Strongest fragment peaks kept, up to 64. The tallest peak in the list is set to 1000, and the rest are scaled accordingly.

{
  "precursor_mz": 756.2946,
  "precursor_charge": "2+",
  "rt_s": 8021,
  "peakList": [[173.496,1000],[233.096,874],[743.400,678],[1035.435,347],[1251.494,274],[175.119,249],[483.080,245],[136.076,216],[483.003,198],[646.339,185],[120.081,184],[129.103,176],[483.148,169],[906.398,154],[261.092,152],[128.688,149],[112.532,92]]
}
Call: C(+58.01)VTDEC(+58.01)FFFER
Confidence: 0.90
Formula: C66H90N14O23S2; Calculated monoisotopic mass: 1510.5745 Da; Share of listed intensity explained: 42%; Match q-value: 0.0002
Ion assignments:
  175.119 y1
  906.398 y6
  1035.435 y7
  1251.494 y9
  261.092 b2
  233.096 a2
  120.081 imm F

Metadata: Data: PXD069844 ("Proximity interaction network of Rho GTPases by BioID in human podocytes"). Species sampled: Homo sapiens. Sample details: material: immortalized podocytes, streptavidin pulldown; treatment: BioID bait Rac1; genotype: wild type. Enzymatic digestion was performed using trypsin. MS/MS acquired on Orbitrap Fusion.